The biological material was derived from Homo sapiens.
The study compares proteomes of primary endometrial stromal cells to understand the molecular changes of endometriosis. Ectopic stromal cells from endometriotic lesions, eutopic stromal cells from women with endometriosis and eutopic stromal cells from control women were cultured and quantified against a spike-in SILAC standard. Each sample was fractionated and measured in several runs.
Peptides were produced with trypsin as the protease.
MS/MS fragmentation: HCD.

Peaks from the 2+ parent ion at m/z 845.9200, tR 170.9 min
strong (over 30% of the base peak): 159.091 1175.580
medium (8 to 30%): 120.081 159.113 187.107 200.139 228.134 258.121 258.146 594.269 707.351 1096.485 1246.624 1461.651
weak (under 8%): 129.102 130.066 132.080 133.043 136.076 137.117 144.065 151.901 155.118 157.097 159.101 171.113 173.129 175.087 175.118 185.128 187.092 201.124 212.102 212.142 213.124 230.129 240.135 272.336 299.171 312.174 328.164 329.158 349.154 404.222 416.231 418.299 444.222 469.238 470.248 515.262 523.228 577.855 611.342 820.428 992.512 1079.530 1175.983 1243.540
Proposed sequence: SVAWAPSGNLLATC[Carbamidomethyl]SR via the M+1 peak
Chance of being right: 90%
Mods: carbamidomethylation on C14; Chemical formula: C72H116N22O23S; Calculated mass: 1688.8304 Da; Intensity explained: 72%; Protein: Probable cytosolic iron-sulfur protein assembly protein CIAO1 (CIAO1, O76071); Protein's organism: Homo sapiens; Precursor neutral mass: 1689.825 Da (M+1 peak); Order taken from the database: S1-V2, P6-N9, T13-S15
Annotated peaks: [(133.043, "C(cam) immonium"), (159.091, "W immonium"), (159.113, "a2+"), (171.113, "internal VA"), (175.118, "y1+"), (185.128, "internal LA"), (187.107, "b2+"), (200.139, "internal NL-CO"), (228.134, "internal NL"), (230.129, "internal AW-CO"), (240.135, "b3-H2O+"), (258.121, "internal AW"), (258.146, "b3+"), (329.158, "internal AWA"), (416.231, "a4+"), (444.222, "b4+"), (469.238, "internal PSGNL"), (515.262, "b5+"), (523.228, "y4+"), (594.269, "y5+"), (707.351, "y6+"), (820.428, "y7+"), (1175.580, "y11+"), (1246.624, "y12+")]